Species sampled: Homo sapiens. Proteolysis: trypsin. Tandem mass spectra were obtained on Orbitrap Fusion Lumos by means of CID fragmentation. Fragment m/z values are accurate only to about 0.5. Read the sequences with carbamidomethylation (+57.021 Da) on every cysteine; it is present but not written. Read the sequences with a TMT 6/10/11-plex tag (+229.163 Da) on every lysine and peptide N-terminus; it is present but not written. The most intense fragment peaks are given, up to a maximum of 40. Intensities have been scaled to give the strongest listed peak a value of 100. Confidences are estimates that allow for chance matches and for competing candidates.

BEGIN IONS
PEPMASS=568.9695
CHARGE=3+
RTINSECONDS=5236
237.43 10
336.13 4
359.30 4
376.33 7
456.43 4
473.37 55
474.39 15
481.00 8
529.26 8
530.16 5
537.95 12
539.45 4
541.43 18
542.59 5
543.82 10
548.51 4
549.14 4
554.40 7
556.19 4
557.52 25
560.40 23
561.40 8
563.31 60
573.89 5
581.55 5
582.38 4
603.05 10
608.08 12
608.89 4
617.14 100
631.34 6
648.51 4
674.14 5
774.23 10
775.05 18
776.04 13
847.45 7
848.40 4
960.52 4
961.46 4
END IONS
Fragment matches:
  376.33 y_1 +K
  473.37 y_2 +P
  237.43 y_2++
  560.40 y_3 +S
  631.34 y_4 +A
  847.45 b_5
  960.52 b_6 +L
  481.00 b_6++
  537.95 b_7++ +N
  617.14 b_9++ +AS
  359.30 y_1-NH3
  456.43 y_2-NH3
  608.08 b_9-H2O++
  563.31 precursor-H2O+++
  474.39 y_2 isotope
  561.40 y_3 isotope
  848.40 b_5 isotope
Rank 1: WNSDDLNASPK
Posterior probability: 0.99
Modifications: only the fixed ones; Molecular formula: C69[13C]8H119N17[15N]2O24; Precursor mass error: -1.0 ppm; Matched intensity: 65%; Backbone bonds with an ion: 6 of 10; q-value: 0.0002; Protein: TELO2-interacting protein 1 homolog (TTI1, O43156); Residues: 451-461; Taxon: Homo sapiens; Stretches of unproven order: W1-D5